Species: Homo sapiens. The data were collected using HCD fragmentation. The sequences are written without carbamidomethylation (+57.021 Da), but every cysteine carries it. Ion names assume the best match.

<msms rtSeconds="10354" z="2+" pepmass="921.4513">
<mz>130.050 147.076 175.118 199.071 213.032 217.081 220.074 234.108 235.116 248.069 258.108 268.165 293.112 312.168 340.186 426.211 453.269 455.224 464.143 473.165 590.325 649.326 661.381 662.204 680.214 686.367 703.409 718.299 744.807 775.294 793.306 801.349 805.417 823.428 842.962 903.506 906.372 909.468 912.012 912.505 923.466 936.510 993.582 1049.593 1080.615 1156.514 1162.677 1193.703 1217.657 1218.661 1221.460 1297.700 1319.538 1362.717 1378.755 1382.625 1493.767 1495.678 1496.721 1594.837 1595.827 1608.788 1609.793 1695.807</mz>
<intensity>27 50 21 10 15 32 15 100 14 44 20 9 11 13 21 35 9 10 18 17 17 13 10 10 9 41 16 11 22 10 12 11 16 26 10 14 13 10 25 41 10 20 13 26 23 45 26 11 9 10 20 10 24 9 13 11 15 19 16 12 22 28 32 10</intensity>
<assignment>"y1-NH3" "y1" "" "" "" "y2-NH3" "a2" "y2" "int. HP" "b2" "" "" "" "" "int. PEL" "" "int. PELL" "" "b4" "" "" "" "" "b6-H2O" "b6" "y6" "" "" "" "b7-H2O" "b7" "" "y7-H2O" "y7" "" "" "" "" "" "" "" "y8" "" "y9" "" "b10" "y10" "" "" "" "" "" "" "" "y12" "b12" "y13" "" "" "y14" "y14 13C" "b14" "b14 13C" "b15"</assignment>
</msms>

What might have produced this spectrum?
  SCTDSELLLHPELLSQ [secure, 99%]

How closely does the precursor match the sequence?
The theoretical m/z is 921.4511, which gives an error of +0.2 ppm.